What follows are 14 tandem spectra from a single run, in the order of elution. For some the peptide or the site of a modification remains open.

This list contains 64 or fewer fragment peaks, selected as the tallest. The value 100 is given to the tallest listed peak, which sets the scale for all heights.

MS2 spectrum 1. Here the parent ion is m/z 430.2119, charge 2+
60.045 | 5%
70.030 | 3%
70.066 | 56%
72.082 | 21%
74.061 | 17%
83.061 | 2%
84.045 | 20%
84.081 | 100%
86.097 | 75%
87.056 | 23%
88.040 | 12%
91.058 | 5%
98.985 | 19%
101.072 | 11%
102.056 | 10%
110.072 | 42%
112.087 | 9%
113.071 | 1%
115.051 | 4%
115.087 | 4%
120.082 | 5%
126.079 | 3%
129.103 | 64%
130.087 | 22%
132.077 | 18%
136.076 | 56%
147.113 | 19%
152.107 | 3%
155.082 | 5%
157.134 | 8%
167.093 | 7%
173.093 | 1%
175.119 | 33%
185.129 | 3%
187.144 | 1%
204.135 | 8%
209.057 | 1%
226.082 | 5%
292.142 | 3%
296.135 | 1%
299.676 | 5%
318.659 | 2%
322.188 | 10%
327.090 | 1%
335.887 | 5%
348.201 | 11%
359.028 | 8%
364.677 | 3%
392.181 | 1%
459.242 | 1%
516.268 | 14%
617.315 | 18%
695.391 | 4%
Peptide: NQTGHFR [98%]
Cleavages seen: 5 of 6 | Observed mass: 858.409 Da
Fragment ions:
74.061,imm T
84.045,imm Q-NH3
87.056,a1
101.072,imm Q
110.072,imm H
112.087,imm R-NH3
120.082,imm F
175.119,y1
226.082,b2-NH3
322.188,y2
364.677,y6-NH3 2+
459.242,y3
516.268,y4
617.315,y5

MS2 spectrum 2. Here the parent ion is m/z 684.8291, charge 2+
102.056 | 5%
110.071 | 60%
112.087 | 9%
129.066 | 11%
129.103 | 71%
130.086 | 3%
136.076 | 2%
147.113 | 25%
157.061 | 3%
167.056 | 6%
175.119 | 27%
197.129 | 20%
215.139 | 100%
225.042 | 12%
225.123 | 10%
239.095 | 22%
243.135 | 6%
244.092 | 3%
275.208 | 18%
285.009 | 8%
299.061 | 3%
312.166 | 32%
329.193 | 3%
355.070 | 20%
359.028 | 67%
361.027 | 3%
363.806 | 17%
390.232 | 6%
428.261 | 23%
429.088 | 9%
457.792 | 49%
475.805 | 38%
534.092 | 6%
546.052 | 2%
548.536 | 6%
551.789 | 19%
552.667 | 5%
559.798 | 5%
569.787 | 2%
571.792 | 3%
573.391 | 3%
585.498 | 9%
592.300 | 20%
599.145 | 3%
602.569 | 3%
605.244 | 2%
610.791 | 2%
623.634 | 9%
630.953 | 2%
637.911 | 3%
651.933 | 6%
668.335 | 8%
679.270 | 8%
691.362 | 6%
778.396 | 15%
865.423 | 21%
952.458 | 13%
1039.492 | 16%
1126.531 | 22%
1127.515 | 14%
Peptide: ELSSSSSVSDDKK [99%]
Cleavages seen: 10 of 12 | Observed mass: 1367.644 Da
Fragment ions:
102.056,a1
129.103,y1-H2O
130.086,y1-NH3
147.113,y1
215.139,a2
225.123,b2-H2O
243.135,b2
275.208,y2
390.232,y3
592.300,y5
691.362,y6
778.396,y7
865.423,y8
952.458,y9
1039.492,y10
1126.531,y11

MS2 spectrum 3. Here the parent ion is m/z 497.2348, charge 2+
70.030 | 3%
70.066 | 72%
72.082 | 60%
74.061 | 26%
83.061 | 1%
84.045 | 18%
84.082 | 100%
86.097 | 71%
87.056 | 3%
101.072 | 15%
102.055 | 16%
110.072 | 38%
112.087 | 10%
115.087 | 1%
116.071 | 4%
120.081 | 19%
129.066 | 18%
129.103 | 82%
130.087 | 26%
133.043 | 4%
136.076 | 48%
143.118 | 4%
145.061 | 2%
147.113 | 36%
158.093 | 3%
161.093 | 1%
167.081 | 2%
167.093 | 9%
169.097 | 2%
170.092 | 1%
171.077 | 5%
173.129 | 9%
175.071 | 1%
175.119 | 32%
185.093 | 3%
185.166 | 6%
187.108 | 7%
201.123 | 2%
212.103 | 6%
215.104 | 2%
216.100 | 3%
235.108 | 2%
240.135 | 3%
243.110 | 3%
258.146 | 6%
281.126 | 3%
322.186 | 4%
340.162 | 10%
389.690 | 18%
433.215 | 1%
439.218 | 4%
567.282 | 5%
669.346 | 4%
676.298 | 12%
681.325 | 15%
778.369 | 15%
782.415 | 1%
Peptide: AGSPNQYEK [99%]
Cleavages seen: 6 of 8 | Observed mass: 992.455 Da
Fragment ions:
70.066,imm P
84.045,imm E-H2O
84.082,imm K-NH3
87.056,imm N
101.072,a2
102.055,imm E
129.066,b2
129.103,y1-H2O
130.087,y1-NH3
136.076,imm Y
147.113,y1
216.100,b3
258.146,y2-H2O
340.162,int PNQ
389.690,y6 2+
439.218,y3
567.282,y4
681.325,y5
778.369,y6

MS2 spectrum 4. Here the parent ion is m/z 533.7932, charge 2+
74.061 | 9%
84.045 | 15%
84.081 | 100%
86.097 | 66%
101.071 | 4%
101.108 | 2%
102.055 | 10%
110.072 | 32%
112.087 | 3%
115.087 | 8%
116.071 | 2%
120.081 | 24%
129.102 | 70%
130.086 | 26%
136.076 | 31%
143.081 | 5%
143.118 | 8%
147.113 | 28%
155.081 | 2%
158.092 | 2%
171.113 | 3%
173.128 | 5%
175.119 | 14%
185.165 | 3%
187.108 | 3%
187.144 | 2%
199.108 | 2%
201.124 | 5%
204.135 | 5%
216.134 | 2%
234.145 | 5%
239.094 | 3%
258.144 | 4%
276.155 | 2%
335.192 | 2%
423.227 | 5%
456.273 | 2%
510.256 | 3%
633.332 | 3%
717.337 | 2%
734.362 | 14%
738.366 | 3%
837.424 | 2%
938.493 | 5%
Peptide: KTVIDSFEK [99%]
Cleavages seen: 7 of 8 | Observed mass: 1065.572 Da
Fragment ions:
74.061,imm T
84.045,imm E-H2O
84.081,imm K-NH3
86.097,imm L/I
101.108,a1
102.055,imm E
120.081,imm F
129.102,y1-H2O
130.086,y1-NH3
147.113,y1
258.144,y2-H2O
276.155,y2
423.227,y3
510.256,y4
738.366,y6
837.424,y7
938.493,y8

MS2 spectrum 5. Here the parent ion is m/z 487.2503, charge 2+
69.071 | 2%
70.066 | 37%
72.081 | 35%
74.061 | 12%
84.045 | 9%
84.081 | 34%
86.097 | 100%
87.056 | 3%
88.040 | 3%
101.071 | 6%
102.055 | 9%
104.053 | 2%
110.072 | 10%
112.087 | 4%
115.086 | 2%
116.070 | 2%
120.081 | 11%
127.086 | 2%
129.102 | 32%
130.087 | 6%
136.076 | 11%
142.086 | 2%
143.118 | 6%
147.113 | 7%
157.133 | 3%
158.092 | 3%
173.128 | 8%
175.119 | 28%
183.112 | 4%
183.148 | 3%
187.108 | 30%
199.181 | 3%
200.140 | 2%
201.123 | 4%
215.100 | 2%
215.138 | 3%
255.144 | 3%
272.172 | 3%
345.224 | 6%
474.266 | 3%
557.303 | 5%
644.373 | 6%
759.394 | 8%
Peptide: DVDGIEVAR [95%]
Cleavages seen: 5 of 8 | Observed mass: 972.486 Da
Fragment ions:
72.081,imm V
84.045,imm E-H2O
86.097,imm L/I
88.040,a1
102.055,imm E
112.087,imm R-NH3
158.092,y1-NH3
175.119,y1
187.108,a2
215.100,b2
345.224,y3
474.266,y4
644.373,y6
759.394,y7

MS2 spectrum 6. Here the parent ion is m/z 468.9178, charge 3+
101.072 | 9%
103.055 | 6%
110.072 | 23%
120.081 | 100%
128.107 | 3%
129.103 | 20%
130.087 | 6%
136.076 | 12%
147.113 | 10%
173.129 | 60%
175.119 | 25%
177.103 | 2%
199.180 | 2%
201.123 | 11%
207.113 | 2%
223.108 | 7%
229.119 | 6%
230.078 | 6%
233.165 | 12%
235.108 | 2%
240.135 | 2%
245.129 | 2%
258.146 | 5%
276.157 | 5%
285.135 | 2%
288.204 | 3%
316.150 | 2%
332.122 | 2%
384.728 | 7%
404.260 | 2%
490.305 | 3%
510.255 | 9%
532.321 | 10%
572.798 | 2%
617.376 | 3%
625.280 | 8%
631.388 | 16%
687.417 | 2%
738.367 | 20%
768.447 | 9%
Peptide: FLDNFHVQTKR [99%]
Cleavages seen: 6 of 10 | Observed mass: 1403.732 Da
Fragment ions:
101.072,imm Q
110.072,imm H
120.081,imm F
175.119,y1
201.123,int LD-CO
229.119,int LD
230.078,int DN
233.165,a2
285.135,int FH
384.728,y6 2+
404.260,y3
532.321,y4
572.798,y9 2+
631.388,y5
768.447,y6

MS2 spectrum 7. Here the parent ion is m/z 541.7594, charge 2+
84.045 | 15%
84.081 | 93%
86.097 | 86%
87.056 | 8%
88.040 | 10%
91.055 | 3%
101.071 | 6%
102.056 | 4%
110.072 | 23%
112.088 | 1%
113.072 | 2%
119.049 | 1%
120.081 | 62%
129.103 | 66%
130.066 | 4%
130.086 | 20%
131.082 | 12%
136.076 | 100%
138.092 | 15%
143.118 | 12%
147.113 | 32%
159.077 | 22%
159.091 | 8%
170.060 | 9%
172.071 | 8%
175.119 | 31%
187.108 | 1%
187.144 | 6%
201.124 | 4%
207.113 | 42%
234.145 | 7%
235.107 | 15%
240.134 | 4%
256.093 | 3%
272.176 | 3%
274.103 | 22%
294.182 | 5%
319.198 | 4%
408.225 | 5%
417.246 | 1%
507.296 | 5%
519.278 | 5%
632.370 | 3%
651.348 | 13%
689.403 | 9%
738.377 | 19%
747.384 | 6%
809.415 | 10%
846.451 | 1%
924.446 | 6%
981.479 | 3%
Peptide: TGDASSFLER [99%]
Cleavages seen: 6 of 9 | Observed mass: 1081.504 Da
Fragment ions:
84.045,imm E-H2O
86.097,imm L/I
88.040,imm D
102.056,imm E
112.088,imm R-NH3
120.081,imm F
131.082,a2
159.077,b2
175.119,y1
256.093,b3-H2O
274.103,b3
417.246,y3
651.348,y5
738.377,y6
809.415,y7
924.446,y8

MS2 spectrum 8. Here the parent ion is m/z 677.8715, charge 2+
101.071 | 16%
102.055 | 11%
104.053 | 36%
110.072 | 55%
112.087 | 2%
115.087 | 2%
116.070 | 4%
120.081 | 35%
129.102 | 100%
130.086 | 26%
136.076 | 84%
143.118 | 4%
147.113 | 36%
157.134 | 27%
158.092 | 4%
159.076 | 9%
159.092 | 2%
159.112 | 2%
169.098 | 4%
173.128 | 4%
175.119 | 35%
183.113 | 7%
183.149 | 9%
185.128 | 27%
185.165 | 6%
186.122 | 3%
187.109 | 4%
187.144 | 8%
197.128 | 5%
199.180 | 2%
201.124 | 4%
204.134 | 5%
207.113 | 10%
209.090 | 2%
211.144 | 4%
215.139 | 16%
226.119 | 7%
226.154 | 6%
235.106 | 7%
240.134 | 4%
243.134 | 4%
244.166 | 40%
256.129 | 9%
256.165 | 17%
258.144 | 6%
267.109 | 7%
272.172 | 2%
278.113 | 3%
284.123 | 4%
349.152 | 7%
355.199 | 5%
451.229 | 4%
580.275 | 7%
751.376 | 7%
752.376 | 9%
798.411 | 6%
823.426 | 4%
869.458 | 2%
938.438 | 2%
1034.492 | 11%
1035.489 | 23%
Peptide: ALAYLHEAIEPK [98%]
Cleavages seen: 7 of 11 | Observed mass: 1353.728 Da
Fragment ions:
102.055,imm E
110.072,imm H
129.102,y1-H2O
130.086,y1-NH3
136.076,imm Y
147.113,y1
157.134,a2
185.128,b2
207.113,int AY-CO
215.139,int IE-CO
226.154,y2-H2O
235.106,int AY
243.134,int IE
244.166,y2
256.165,b3
267.109,int HE
355.199,y3-H2O
451.229,int LHEA
798.411,b7
823.426,y7
869.458,b8

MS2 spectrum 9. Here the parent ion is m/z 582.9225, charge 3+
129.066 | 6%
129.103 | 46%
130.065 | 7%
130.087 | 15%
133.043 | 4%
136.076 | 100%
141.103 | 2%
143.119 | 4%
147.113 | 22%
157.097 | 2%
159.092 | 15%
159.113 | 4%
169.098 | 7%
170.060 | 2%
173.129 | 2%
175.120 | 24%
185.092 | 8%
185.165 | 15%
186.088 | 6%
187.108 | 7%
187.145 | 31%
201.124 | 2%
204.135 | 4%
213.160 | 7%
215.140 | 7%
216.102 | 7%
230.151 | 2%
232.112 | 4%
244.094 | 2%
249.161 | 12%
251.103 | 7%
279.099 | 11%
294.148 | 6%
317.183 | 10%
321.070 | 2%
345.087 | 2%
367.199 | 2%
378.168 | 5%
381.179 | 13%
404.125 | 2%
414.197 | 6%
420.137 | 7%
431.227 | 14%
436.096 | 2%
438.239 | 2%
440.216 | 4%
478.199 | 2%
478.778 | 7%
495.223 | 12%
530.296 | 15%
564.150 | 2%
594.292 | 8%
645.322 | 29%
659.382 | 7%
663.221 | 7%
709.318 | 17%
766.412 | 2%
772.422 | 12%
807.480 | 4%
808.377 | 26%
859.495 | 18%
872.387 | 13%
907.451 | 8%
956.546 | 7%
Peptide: GADC[+57.0215]C[+57.0215]VLVYDVNSM[+15.9949]K [99%]
Cleavages seen: 12 of 14 | Species: Arabidopsis thaliana | Observed mass: 1745.746 Da
Fragment ions:
129.066,b2
129.103,y1-H2O
130.087,y1-NH3
133.043,imm C(cam)
136.076,imm Y
147.113,y1
216.102,a3
230.151,y2-CH4SO
244.094,b3
294.148,y2
317.183,y3-CH4SO
378.168,int VYD
381.179,y3
404.125,b4
420.137,int C[+57.0215]C[+57.0215]V
431.227,y4-CH4SO
436.096,int DC[+57.0215]C[+57.0215]
478.199,y4-NH3
495.223,y4
530.296,y5-CH4SO
564.150,b5
594.292,y5
645.322,y6-CH4SO
663.221,b6
709.318,y6
872.387,y7
907.451,y8-CH4SO

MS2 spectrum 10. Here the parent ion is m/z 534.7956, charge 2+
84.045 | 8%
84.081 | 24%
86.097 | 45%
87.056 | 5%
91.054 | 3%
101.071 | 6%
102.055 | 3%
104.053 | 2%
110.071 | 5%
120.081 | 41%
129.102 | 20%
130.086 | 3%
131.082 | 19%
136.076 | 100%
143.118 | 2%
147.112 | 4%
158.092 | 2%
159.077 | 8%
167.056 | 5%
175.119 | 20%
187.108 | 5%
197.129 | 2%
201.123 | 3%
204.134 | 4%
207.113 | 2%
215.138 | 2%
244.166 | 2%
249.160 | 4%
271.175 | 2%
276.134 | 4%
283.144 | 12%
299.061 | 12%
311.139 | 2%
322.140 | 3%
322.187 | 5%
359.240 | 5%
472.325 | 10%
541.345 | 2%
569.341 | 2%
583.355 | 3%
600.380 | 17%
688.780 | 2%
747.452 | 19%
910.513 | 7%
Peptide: SAYFQLALR [99%]
Cleavages seen: 6 of 8 | Observed mass: 1067.577 Da
Fragment ions:
84.045,imm Q-NH3
86.097,imm L/I
101.071,imm Q
120.081,imm F
131.082,a2
136.076,imm Y
158.092,y1-NH3
159.077,b2
175.119,y1
271.175,y2-NH3
276.134,int FQ
283.144,int YF-CO
311.139,int YF
322.140,b3
359.240,y3
472.325,y4
583.355,y5-NH3
600.380,y5
747.452,y6
910.513,y7

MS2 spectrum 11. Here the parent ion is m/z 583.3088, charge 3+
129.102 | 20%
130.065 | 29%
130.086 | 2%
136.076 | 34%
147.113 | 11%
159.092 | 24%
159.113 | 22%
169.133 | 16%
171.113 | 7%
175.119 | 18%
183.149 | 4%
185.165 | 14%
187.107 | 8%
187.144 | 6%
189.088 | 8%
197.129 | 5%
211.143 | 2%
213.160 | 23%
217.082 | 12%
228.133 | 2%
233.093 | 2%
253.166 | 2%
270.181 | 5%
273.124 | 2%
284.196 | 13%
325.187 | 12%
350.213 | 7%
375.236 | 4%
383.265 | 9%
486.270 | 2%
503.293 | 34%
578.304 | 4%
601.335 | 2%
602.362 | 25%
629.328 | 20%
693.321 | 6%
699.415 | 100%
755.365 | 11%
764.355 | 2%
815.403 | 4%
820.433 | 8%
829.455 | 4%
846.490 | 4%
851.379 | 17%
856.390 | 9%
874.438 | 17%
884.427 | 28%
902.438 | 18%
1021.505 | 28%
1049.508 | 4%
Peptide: LRETEWSFPVQVTR [99%]
Cleavages seen: 8 of 13 | Observed mass: 1746.905 Da
Fragment ions:
159.092,imm W
169.133,int PV-CO
175.119,y1
197.129,int PV
228.133,int VQ
253.166,b2-NH3
325.187,int PVQ
350.213,y6 2+
375.236,y3
486.270,y4-NH3
503.293,y4
601.335,a5
602.362,y5
629.328,b5
699.415,y6
815.403,b6
829.455,y7-NH3
846.490,y7
874.438,a7
884.427,b7-H2O
902.438,b7
1021.505,a8
1049.508,b8

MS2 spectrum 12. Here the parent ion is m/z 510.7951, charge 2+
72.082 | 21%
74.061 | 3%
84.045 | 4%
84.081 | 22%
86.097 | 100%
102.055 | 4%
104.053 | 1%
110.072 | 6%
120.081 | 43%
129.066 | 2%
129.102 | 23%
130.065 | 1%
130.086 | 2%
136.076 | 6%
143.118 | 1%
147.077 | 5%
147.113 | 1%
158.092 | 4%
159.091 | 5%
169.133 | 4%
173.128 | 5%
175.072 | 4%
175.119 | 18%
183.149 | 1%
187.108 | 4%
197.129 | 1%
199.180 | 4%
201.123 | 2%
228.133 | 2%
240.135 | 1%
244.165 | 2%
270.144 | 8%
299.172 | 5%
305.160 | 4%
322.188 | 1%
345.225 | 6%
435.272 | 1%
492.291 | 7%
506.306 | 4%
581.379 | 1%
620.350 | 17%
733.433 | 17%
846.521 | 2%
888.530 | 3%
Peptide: SSLLNALFR [50%] / SSILNALFR [50%]
Observed mass: 1019.576 Da
Fragment ions under the best match:
86.097,imm L/I
120.081,imm F
147.077,a2
158.092,y1-NH3
173.128,int SL-CO
175.072,b2
175.119,y1
201.123,int SL
228.133,int LN
270.144,b3-H2O
299.172,int LNA
305.160,y2-NH3
322.188,y2
435.272,y3
506.306,y4
620.350,y5
733.433,y6
846.521,y7

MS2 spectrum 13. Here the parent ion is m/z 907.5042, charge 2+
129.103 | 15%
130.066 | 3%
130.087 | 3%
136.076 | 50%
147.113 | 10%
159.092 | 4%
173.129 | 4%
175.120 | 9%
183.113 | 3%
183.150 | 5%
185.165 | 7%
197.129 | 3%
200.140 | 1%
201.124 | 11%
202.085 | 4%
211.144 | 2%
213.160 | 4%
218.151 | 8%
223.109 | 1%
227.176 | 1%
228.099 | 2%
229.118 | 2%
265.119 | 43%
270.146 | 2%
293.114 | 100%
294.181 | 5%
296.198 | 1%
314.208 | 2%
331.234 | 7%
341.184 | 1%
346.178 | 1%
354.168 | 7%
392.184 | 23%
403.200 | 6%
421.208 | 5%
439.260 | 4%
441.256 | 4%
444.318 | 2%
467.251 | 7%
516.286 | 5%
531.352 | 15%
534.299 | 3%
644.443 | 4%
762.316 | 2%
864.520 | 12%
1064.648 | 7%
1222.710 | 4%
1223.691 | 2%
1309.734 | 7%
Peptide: YEVLSSASIGYISLLAK [99%]
Cleavages seen: 12 of 16 | Observed mass: 1812.994 Da
Fragment ions:
129.103,y1-H2O
130.087,y1-NH3
136.076,imm Y
147.113,y1
185.165,int VL-CO
200.140,y2-H2O
201.124,y2-NH3
213.160,int VL
218.151,y2
227.176,int LL
229.118,int EV
265.119,a2
293.114,b2
314.208,y3-NH3
331.234,y3
392.184,b3
421.208,int SIGY
444.318,y4
531.352,y5
644.443,y6
864.520,y8
1064.648,y10
1222.710,y12
1309.734,y13

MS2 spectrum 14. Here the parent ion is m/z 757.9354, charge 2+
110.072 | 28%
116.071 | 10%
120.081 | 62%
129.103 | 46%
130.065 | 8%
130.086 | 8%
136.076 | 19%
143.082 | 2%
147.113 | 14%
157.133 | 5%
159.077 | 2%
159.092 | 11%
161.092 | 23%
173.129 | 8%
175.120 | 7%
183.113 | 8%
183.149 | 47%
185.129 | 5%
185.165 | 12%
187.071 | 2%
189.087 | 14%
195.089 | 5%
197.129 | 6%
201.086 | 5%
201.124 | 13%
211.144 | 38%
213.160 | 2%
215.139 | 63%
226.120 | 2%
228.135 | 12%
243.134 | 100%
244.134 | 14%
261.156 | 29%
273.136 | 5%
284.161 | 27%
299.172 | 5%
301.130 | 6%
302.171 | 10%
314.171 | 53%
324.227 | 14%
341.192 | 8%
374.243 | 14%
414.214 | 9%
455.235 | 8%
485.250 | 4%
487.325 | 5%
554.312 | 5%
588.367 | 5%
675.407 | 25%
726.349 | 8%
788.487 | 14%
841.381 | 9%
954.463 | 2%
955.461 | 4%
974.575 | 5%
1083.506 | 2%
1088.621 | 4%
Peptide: IEALNWISTLLNK [99%]
Cleavages seen: 11 of 12 | Observed mass: 1513.856 Da
Fragment ions:
129.103,y1-H2O
130.086,y1-NH3
147.113,y1
159.092,imm W
215.139,a2
243.134,b2
261.156,y2
284.161,int IST-H2O
299.172,int ALN
302.171,int IST
314.171,b3
374.243,y3
414.214,int LNW
485.250,int ALNW
487.325,y4
588.367,y5
675.407,y6
788.487,y7
974.575,y8
1088.621,y9

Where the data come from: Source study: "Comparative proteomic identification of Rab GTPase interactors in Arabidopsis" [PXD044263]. Sample species: Arabidopsis thaliana. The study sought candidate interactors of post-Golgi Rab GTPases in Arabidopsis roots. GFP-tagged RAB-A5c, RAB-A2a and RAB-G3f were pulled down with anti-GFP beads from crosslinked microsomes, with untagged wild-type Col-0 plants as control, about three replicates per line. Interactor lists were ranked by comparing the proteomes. The digestion used trypsin. Acquired on Q Exactive.